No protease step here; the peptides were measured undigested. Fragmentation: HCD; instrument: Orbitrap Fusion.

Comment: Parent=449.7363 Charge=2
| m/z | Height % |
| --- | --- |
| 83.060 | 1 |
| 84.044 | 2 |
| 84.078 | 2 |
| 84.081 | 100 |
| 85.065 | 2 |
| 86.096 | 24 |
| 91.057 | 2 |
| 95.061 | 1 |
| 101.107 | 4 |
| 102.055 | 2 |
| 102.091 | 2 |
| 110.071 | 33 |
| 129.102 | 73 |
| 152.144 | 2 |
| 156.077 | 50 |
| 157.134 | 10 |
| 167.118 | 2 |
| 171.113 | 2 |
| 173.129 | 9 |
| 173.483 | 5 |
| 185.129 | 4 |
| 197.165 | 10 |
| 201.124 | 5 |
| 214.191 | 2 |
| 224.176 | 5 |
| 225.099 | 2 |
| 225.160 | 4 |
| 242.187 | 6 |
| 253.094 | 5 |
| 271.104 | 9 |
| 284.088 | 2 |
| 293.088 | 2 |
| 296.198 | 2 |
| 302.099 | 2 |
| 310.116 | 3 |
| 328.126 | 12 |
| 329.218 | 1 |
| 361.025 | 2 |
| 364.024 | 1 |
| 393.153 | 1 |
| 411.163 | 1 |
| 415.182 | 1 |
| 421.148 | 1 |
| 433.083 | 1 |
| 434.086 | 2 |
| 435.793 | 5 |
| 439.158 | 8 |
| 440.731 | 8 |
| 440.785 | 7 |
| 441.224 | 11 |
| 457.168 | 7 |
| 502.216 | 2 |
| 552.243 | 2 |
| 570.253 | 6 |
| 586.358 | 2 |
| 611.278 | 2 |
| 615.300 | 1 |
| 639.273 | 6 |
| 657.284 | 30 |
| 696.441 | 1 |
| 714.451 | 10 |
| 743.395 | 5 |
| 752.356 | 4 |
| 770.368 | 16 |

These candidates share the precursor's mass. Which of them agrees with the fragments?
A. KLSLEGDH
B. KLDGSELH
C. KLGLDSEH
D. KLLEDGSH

Option A: KLSLEGDH. The matched b and y ions number 10 for A, 5 for B, 5 for C and 5 for D.

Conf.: almost certain
Marked peaks: 156.08 [y1]; 271.10 [y2]; 328.13 [y3]; 457.17 [y4]; 570.25 [y5]; 657.28 [y6]; 770.37 [y7]; 242.19 [b2]; 329.22 [b3]; 743.40 [b7]; 253.09 [y2-H2O]; 310.12 [y3-H2O]; 439.16 [y4-H2O]; 552.24 [y5-H2O]; 639.27 [y6-H2O]; 752.36 [y7-H2O]; 224.18 [b2-H2O]; 225.16 [b2-NH3]; 101.11 [a1]; 214.19 [a2]; 440.73 [p-H2O 2+]; 441.22 [p-NH3 2+]; 173.13 [int(LS-CO)]; 201.12 [int(LS)]; 284.09 [int(EGD-H2O)]; 302.10 [int(EGD)]; 415.18 [int(LEGD)]; 84.04 [immonium E-H2O]; 84.08 [immonium K-NH3]; 86.10 [immonium L/I]; 102.06 [immonium E]; 110.07 [immonium H]